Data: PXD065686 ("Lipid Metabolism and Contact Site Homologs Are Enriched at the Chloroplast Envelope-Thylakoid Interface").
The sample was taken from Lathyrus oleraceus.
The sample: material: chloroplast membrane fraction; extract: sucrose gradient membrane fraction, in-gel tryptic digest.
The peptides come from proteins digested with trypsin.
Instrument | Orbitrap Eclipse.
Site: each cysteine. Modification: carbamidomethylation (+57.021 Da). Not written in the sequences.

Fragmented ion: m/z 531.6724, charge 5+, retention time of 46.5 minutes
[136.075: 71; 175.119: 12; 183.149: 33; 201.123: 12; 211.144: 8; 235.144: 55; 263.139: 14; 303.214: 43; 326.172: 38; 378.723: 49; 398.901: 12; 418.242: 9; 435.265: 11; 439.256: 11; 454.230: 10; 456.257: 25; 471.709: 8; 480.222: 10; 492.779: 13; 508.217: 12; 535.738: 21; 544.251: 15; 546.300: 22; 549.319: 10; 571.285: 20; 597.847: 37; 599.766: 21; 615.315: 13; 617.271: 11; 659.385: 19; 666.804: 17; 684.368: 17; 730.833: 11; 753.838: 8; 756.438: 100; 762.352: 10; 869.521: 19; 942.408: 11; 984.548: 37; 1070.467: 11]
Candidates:
1. VYSGPEHPHEAQQPIDLPLQDKR | 99%
Chemical formula: C117H180N34O37 | Monoisotopic mass: 2653.3249 Da | Bond coverage: 12 of 22 | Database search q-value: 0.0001 | Source protein: Large ribosomal subunit protein uL13c (KIW84_044098, A0A9D4XGX6) | Taxon: Pisum sativum | Neutral mass: 2653.326 Da | Order not shown by the fragments: V1-Y2, S3-Q12
Assigned peaks: 175.119 y1, 303.214 y2, 418.242 y3, 546.300 y4, 659.385 y5, 756.438 y6, 378.723 y6^2+, 869.521 y7, 435.265 y7^2+, 984.548 y8, 492.779 y8^2+, 549.319 y9^2+, 597.847 y10^2+, 398.901 y10^3+, 263.139 b2, 666.804 b12^2+, 730.833 b13^2+, 235.144 a2, 183.149 internal-PI-CO, 211.144 internal-PI, 326.172 internal-PID, 439.256 internal-PIDL, 454.230 internal-QPID, 136.075 immonium Y